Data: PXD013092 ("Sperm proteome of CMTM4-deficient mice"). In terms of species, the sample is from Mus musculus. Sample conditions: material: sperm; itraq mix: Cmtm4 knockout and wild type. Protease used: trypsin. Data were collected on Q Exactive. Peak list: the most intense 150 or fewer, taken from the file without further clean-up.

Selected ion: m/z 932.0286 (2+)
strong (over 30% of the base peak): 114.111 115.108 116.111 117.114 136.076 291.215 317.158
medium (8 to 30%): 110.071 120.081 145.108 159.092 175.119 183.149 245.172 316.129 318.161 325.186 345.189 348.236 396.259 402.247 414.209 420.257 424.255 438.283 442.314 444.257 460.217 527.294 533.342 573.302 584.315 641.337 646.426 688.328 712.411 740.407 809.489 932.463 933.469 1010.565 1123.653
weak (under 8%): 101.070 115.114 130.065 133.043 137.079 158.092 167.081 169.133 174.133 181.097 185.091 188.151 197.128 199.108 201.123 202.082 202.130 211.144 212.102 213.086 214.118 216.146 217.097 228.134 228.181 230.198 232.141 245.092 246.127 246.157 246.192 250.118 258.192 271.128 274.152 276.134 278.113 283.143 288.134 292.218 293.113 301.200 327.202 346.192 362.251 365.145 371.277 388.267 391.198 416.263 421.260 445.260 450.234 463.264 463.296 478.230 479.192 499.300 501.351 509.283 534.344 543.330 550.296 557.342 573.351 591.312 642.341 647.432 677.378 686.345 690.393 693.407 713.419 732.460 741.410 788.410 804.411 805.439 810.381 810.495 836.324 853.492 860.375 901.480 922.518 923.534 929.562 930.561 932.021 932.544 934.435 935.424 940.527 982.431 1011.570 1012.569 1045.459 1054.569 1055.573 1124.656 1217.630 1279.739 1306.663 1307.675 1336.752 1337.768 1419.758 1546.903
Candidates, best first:
1. (itraq4)-GDPLGGVISNYLLEK(itraq4), 0.99
Molecular formula: C79[13C]6H139N19[15N]2O25
Error: +1.8 ppm
Intensity explained: 65%
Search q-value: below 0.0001
From protein: Unconventional myosin-Ib (Myo1b, P46735)
Position in protein: 178-192
Taxon: Mus musculus
Measured neutral mass: 1862.043 Da
Order not fixed by the main ion series: none
Peak identities: tag reporter at 114.111, tag reporter at 115.108, tag reporter at 115.114, tag reporter at 116.111, tag reporter at 117.114, imm(Y) at 136.076, imm(Y)+i at 137.079, whole tag at 145.108, a1 at 174.133, internal PL-CO at 183.149, internal DP-CO at 185.091, internal IS at 201.123, internal SN at 202.082, b1 at 202.130, internal PL at 211.144, internal DP at 213.086, internal GGV at 214.118, internal LGG at 228.134, internal NY-CO at 250.118, internal NY at 278.113, y1 at 291.215, y1+i at 292.218, b2 at 317.158, b2+i at 318.161, internal PLGG at 325.186, internal LGGV at 327.202, internal SNY at 365.145, internal NYL at 391.198, y2-H2O at 402.247, b3 at 414.209, y2 at 420.257, y2+i at 421.260, internal PLGGV at 424.255, internal ISNY at 478.230, a4 at 499.300, b4-H2O at 509.283, b4 at 527.294, y3 at 533.342, y3+i at 534.344, b5 at 584.315, b6 at 641.337, b6+i at 642.341, y4 at 646.426, y4+i at 647.432, a7 at 712.411, a7+i at 713.419, b7 at 740.407, b7+i at 741.410, y5 at 809.489, y5+i at 810.495, b8 at 853.492, b9-H2O at 922.518, y6 at 923.534, precursor^2 at 932.021, b9 at 940.527, y7 at 1010.565, y7+i at 1011.570, y7+2i at 1012.569, b10 at 1054.569, b10+i at 1055.573, y8 at 1123.653, y8+i at 1124.656, b11 at 1217.630, y10 at 1279.739, y11 at 1336.752, y13 at 1546.903